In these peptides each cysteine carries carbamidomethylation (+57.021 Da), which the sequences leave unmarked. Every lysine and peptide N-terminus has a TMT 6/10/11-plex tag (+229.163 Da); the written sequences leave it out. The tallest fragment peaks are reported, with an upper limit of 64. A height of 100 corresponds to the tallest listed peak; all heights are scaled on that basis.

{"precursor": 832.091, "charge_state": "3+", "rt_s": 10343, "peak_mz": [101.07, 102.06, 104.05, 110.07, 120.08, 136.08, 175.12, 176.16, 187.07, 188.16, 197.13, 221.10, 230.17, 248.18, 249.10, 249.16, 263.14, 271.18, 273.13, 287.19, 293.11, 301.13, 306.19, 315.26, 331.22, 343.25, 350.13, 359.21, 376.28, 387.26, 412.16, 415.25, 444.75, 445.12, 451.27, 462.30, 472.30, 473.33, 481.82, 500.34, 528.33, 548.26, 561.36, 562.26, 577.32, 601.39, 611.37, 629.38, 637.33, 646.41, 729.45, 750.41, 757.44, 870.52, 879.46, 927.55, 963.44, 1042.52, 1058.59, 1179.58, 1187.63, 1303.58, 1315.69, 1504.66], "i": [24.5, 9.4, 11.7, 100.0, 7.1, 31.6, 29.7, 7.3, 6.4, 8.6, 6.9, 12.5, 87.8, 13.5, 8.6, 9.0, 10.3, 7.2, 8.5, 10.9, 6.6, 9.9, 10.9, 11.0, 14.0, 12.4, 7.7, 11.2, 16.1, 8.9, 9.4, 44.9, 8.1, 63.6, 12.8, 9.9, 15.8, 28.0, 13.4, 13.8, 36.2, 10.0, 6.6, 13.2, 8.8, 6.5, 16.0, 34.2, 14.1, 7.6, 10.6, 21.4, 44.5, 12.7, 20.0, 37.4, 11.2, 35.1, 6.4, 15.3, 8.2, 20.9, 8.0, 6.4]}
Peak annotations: 175.12 = y1 | 451.27 = y3 | 637.33 = y5 | 750.41 = y6 | 879.46 = y7 | 1042.52 = y8 | 1179.58 = y9 | 287.19 = b1 | 415.25 = b2 | 528.33 = b3 | 629.38 = b4 | 757.44 = b5 | 870.52 = b6 | 927.55 = b7 | 1058.59 = b8 | 1187.63 = b9 | 1315.69 = b10 | 271.18 = y2-NH3 | 611.37 = b4-H2O | 387.26 = a2 | 500.34 = a3 | 601.39 = a4 | 729.45 = a5 | 187.07 = int GE | 273.13 = int HY-CO | 293.11 = int YE | 301.13 = int HY | 350.13 = int GEY | 101.07 = imm Q | 102.06 = imm E | 104.05 = imm M | 110.07 = imm H | 136.08 = imm Y | 230.17 = intact tag
Proposed peptide: GQLTQLGMEQHYELGEYIR
P(correct): 99%
PTMs: only the fixed ones; Formula: C107[13C]4H173N28[15N]O34S; Explained intensity: 66%; Bonds covered: 16 of 18; Cleavage: one end was not made by the enzyme; Order not fixed by the main ion series: G15-E16, Y17-I18

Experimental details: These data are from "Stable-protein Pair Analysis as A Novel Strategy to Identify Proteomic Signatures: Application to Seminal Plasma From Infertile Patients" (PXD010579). The biological source of the sample is Homo sapiens. Experimental condition: material: seminal plasma. Digestion was done with trypsin. MS/MS on LTQ Orbitrap Velos, fragmentation by HCD.